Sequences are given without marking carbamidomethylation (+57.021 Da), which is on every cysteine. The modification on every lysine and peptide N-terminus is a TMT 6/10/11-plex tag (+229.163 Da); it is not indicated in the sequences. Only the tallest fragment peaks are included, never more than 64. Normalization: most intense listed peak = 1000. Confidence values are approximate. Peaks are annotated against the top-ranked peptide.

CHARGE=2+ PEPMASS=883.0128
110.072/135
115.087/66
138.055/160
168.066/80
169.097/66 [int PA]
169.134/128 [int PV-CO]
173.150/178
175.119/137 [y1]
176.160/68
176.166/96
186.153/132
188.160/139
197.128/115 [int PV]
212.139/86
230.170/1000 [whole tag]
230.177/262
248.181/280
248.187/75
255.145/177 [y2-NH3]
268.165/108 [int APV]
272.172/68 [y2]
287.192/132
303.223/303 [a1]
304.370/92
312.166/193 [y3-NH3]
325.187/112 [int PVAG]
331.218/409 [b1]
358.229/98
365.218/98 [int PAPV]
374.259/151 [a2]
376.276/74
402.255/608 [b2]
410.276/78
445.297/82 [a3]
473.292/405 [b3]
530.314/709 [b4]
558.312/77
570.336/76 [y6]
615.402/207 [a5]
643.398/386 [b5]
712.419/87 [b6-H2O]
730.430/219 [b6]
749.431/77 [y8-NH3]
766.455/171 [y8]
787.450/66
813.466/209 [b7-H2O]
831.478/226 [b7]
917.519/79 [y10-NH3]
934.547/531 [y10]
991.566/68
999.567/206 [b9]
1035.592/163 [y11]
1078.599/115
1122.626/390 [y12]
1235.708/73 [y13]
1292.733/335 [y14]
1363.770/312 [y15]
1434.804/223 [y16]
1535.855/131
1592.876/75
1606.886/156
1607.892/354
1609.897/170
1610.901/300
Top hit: TAAGISTPAPVAGLGPR, probability 99%
Mods: only the fixed ones; Formula: C75[13C]4H134N21[15N]O23; Error: +0.8 ppm; Bond coverage: 11 of 16; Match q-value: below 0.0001; From protein: Protein FAM8A1 (FAM8A1, Q9UBU6); Order not shown by the fragments: P8-A9, P10-V11, A12-G15

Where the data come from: Sample origin: Homo sapiens. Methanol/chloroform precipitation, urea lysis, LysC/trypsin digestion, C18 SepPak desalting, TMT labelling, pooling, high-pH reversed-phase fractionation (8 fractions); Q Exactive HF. Conditions of this sample: run type: fraction series; material: cells; fraction: 6. Peptides were generated by digestion with trypsin. The instrument was Q Exactive HF, and the fragmentation method was HCD.